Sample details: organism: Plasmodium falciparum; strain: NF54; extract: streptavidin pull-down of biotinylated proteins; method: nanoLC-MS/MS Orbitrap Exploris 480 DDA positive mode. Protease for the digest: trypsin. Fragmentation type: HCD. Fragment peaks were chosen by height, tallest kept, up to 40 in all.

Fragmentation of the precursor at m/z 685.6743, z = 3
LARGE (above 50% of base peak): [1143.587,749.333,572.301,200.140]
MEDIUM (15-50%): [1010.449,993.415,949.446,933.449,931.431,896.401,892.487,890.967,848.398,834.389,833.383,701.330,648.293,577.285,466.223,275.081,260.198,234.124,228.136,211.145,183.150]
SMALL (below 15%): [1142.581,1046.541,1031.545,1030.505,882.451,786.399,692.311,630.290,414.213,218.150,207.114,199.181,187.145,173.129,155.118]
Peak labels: 187.145 (y3++), 260.198 (y2), 275.081 (b2), 882.451 (y15-NH3++), 890.967 (y15++)
Candidates, best first: {"NC[Carbamidomethyl]PILEHC[Carbamidomethyl]TDTNNLILK": "60%"}
Measured neutral mass: 2054.001 Da
Probably mixed in: LYHSEAFTVNFGDTEEAK/3 at m/z 686.66, with 218.150 (y2), 414.213 (b3), 577.285 (y5), 630.290 (b5), 692.311 (y6), 701.330 (b6), 749.333 (y7), 848.398 (b7), 896.401 (y8), 949.446 (b8), 1010.449 (y9)